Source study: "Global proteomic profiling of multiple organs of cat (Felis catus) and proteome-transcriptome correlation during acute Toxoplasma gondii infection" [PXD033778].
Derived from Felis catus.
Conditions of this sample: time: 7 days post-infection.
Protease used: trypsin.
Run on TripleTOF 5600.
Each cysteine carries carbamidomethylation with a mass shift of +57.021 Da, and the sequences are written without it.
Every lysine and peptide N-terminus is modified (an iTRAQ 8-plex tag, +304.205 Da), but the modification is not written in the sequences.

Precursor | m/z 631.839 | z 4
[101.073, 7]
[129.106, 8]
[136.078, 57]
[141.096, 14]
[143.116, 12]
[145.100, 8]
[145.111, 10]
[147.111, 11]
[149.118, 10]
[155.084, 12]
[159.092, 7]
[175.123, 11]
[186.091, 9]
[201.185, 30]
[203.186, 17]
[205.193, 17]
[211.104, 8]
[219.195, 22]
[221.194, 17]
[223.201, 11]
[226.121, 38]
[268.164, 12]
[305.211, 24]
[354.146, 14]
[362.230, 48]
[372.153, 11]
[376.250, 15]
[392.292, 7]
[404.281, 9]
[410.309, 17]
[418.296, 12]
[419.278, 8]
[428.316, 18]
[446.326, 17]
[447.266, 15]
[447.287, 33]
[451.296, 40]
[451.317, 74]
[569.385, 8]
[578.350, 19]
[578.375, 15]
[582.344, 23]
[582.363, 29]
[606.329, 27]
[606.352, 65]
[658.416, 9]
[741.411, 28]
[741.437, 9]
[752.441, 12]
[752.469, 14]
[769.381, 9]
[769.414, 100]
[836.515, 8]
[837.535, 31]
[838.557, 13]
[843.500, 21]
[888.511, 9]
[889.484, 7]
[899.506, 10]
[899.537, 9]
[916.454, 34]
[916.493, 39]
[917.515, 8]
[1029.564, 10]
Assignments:
* 451.317 = y1+ +K
* 582.363 = y2+ +M
* 752.469 = y4+ +GL
* 899.537 = y5+ +F
* 362.230 = b1+ +G
* 606.352 = b3+ +PF
* 769.414 = b4+ +Y
* 916.493 = b5+ +F
* 1029.564 = b6+ +I
* 578.350 = a3+
* 372.153 = internal QGAD
* 136.078 = imm Y
* 305.211 = cleaved tag
Ranking: {"GPFYFIQGADPQFGLMK": "near certain"}
PTMs: only the fixed ones
Chemical formula: C106[13C]14H178N26[15N]2O29S
Share of listed intensity explained: 39%
Bond coverage: 9 of 16
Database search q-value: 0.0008
Source protein: Serine/threonine-protein phosphatase CPPED1 (CPPED1, A0ABI7WIN5)
Measured neutral mass: 2523.327 Da
Order not shown by the fragments: P2-F3, Q7-Q12, G14-L15